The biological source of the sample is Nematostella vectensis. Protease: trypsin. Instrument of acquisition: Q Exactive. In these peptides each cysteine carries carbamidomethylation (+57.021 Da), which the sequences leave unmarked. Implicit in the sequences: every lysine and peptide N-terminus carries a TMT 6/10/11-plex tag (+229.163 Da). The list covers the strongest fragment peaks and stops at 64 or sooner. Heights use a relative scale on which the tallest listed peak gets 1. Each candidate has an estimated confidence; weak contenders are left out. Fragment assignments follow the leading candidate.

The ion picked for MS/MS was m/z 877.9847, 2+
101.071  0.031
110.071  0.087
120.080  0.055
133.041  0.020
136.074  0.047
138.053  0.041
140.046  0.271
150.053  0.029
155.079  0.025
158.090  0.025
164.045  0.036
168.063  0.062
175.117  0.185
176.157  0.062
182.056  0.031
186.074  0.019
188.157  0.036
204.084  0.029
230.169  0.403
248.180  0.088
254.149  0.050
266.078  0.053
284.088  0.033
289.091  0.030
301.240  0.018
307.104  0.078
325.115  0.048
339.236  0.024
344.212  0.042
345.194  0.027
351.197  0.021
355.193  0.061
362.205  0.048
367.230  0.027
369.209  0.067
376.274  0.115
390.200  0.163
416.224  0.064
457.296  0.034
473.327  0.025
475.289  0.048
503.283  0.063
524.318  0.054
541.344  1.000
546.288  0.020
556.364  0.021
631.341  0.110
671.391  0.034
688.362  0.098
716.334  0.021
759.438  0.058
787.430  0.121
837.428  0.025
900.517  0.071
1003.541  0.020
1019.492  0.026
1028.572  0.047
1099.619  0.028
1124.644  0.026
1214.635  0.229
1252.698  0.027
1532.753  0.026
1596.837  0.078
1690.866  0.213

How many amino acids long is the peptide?
A total of 14 residues.

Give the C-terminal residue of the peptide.
Arginine, symbol R.

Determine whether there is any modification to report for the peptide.
No.

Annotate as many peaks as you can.
175.117,y(1)
541.344,y(5)
1124.644,y(11)
1252.698,y(12)
390.200,b(1)
503.283,b(2)
631.341,b(3)
688.362,b(4)
787.430,b(5)
900.517,b(6)
1028.572,b(7)
1214.635,b(9)
158.090,y(1)-NH3
524.318,y(5)-NH3
362.205,a(1)
475.289,a(2)
759.438,a(5)
155.079,int PG
254.149,int PGV
367.230,int PGVI
101.071,immonium Q
133.041,immonium C(cam)
230.169,tag ion

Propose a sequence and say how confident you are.
CIQGVLQADPGVIR
Probability: 0.90